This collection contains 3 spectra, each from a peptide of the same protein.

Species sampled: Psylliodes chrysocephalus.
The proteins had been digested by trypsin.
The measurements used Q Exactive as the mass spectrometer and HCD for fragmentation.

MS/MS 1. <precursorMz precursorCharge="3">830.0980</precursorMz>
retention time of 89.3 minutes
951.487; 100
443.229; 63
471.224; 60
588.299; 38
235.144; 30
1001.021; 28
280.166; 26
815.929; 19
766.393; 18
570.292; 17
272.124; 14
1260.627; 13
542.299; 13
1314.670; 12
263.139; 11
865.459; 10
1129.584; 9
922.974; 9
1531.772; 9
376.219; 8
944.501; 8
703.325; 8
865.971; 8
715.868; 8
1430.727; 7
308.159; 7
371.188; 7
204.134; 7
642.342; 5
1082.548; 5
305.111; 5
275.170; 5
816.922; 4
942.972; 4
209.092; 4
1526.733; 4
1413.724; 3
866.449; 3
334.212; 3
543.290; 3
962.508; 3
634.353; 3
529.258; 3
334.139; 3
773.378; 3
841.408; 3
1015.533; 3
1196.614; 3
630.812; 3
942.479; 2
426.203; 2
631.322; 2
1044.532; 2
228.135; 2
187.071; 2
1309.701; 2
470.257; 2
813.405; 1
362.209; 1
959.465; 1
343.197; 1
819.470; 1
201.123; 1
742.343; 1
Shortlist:
1. QPVYVGDVVTGIMNAIKDPDTAGK (near certain, 99%)
Fragment matches:
951.487; 100 "y19(2+)"
443.229; 63 "n/a"
471.224; 60 "b4-NH3"
588.299; 38 "y6"
235.144; 30 "internal VY-CO"
1001.021; 28 "y20(2+)"
280.166; 26 "n/a"
815.929; 19 "y16(2+)"
766.393; 18 "y15(2+)"
570.292; 17 "b5-NH3"
272.124; 14 "internal VGD"
1260.627; 13 "y12"
542.299; 13 "n/a"
1314.670; 12 "n/a"
263.139; 11 "internal VY"
865.459; 10 "y17(2+)"
1129.584; 9 "y11"
922.974; 9 "y18(2+)"
1531.772; 9 "y15"
376.219; 8 "y4"
944.501; 8 "y9"
703.325; 8 "y7"
865.971; 8 "n/a"
715.868; 8 "y14(2+)"
1430.727; 7 "y14"
308.159; 7 "b3-NH3"
371.188; 7 "n/a"
204.134; 7 "y2"
642.342; 5 "n/a"
1082.548; 5 "y21(2+)"
305.111; 5 "n/a"
275.170; 5 "y3"
816.922; 4 "n/a"
942.972; 4 "y19-NH3(2+)"
209.092; 4 "b2-NH3"
1526.733; 4 "n/a"
1413.724; 3 "n/a"
866.449; 3 "n/a"
334.212; 3 "n/a"
543.290; 3 "n/a"
962.508; 3 "n/a"
634.353; 3 "n/a"
529.258; 3 "n/a"
334.139; 3 "n/a"
773.378; 3 "n/a"
841.408; 3 "b8-NH3"
1015.533; 3 "y10"
1196.614; 3 "n/a"
630.812; 3 "y12(2+)"
942.479; 2 "b18-NH3(2+)"
426.203; 2 "n/a"
631.322; 2 "n/a"
1044.532; 2 "n/a"
228.135; 2 "n/a"
187.071; 2 "n/a"
1309.701; 2 "n/a"
470.257; 2 "n/a"
813.405; 1 "y8-H2O"
362.209; 1 "internal VYV"
959.465; 1 "n/a"
343.197; 1 "n/a"
819.470; 1 "n/a"
201.123; 1 "internal VT"
742.343; 1 "b7-NH3"

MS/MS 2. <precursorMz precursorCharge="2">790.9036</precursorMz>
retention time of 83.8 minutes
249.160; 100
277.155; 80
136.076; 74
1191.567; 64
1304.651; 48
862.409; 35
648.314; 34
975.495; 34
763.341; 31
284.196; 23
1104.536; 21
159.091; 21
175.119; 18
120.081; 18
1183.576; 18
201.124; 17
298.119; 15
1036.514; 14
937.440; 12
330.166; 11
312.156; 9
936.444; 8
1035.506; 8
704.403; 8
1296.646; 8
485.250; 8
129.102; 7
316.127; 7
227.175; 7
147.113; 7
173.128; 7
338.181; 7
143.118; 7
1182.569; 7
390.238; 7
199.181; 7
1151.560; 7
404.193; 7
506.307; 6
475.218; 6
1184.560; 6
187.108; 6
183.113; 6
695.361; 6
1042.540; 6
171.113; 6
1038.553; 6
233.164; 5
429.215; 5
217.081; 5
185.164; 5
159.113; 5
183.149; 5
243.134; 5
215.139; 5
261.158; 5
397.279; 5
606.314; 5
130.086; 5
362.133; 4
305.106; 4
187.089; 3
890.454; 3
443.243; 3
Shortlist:
1. YLLSELVDYFYR (near certain, 99%)
Fragment matches:
249.160; 100 "a2"
277.155; 80 "b2"
136.076; 74 "imm Y"
1191.567; 64 "y9"
1304.651; 48 "y10"
862.409; 35 "y6"
648.314; 34 "y4"
975.495; 34 "y7"
763.341; 31 "y5"
284.196; 23 "n/a"
1104.536; 21 "y8"
159.091; 21 "n/a"
175.119; 18 "y1"
120.081; 18 "imm F"
1183.576; 18 "n/a"
201.124; 17 "internal LS"
298.119; 15 "n/a"
1036.514; 14 "n/a"
937.440; 12 "n/a"
330.166; 11 "internal LSE"
312.156; 9 "internal LSE-H2O"
936.444; 8 "n/a"
1035.506; 8 "n/a"
704.403; 8 "n/a"
1296.646; 8 "n/a"
485.250; 8 "y3"
129.102; 7 "n/a"
316.127; 7 "n/a"
227.175; 7 "internal LL"
147.113; 7 "n/a"
173.128; 7 "internal LS-CO"
338.181; 7 "y2"
143.118; 7 "n/a"
1182.569; 7 "n/a"
390.238; 7 "b3"
199.181; 7 "internal LL-CO"
1151.560; 7 "n/a"
404.193; 7 "n/a"
506.307; 6 "n/a"
475.218; 6 "n/a"
1184.560; 6 "n/a"
187.108; 6 "n/a"
183.113; 6 "internal LS-H2O"
695.361; 6 "n/a"
1042.540; 6 "n/a"
171.113; 6 "n/a"
1038.553; 6 "n/a"
233.164; 5 "n/a"
429.215; 5 "n/a"
217.081; 5 "internal SE"
185.164; 5 "n/a"
159.113; 5 "n/a"
183.149; 5 "n/a"
243.134; 5 "internal EL"
215.139; 5 "internal EL-CO"
261.158; 5 "n/a"
397.279; 5 "n/a"
606.314; 5 "b5"
130.086; 5 "n/a"
362.133; 4 "n/a"
305.106; 4 "n/a"
187.089; 3 "n/a"
890.454; 3 "n/a"
443.243; 3 "n/a"

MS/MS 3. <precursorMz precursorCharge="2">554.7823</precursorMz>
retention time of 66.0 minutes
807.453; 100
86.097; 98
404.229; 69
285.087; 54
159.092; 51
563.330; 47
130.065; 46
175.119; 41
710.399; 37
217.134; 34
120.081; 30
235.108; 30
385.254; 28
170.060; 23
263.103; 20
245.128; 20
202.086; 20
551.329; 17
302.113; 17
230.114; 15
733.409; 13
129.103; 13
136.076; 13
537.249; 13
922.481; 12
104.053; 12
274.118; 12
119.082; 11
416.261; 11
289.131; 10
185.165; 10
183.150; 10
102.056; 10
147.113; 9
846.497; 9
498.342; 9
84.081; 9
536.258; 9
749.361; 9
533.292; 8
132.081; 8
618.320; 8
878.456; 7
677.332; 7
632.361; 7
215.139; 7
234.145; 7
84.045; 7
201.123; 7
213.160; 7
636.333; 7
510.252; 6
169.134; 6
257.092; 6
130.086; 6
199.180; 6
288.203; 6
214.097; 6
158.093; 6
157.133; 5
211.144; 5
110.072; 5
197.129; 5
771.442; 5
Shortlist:
1. WDPFFQLR (near certain, 99%)
Fragment matches:
807.453; 100 "y6"
86.097; 98 "imm L/I"
404.229; 69 "y6(2+)"
285.087; 54 "n/a"
159.092; 51 "imm W"
563.330; 47 "y4"
130.065; 46 "n/a"
175.119; 41 "y1"
710.399; 37 "y5"
217.134; 34 "internal PF-CO"
120.081; 30 "imm F"
235.108; 30 "n/a"
385.254; 28 "n/a"
170.060; 23 "n/a"
263.103; 20 "n/a"
245.128; 20 "internal PF"
202.086; 20 "n/a"
551.329; 17 "n/a"
302.113; 17 "b2"
230.114; 15 "n/a"
733.409; 13 "n/a"
129.103; 13 "n/a"
136.076; 13 "n/a"
537.249; 13 "n/a"
922.481; 12 "y7"
104.053; 12 "n/a"
274.118; 12 "a2"
119.082; 11 "n/a"
416.261; 11 "y3"
289.131; 10 "n/a"
185.165; 10 "n/a"
183.150; 10 "n/a"
102.056; 10 "n/a"
147.113; 9 "n/a"
846.497; 9 "n/a"
498.342; 9 "n/a"
84.081; 9 "n/a"
536.258; 9 "n/a"
749.361; 9 "n/a"
533.292; 8 "n/a"
132.081; 8 "n/a"
618.320; 8 "n/a"
878.456; 7 "n/a"
677.332; 7 "n/a"
632.361; 7 "n/a"
215.139; 7 "n/a"
234.145; 7 "n/a"
84.045; 7 "imm Q-NH3"
201.123; 7 "n/a"
213.160; 7 "n/a"
636.333; 7 "n/a"
510.252; 6 "n/a"
169.134; 6 "n/a"
257.092; 6 "n/a"
130.086; 6 "n/a"
199.180; 6 "n/a"
288.203; 6 "y2"
214.097; 6 "n/a"
158.093; 6 "y1-NH3"
157.133; 5 "n/a"
211.144; 5 "n/a"
110.072; 5 "n/a"
197.129; 5 "n/a"
771.442; 5 "n/a"

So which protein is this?
NADH dehydrogenase [ubiquinone] 1 alpha subcomplex subunit 9, mitochondrial (PSYICH_LOCUS11014, A0A9P0GI26).

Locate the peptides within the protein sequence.
QPVYVGDVVTGIMNAIKDPDTAGK (248-271), YLLSELVDYFYR (281-292), WDPFFQLR (309-316).

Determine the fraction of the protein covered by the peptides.
Coverage by residue: 44 of 399 (11%).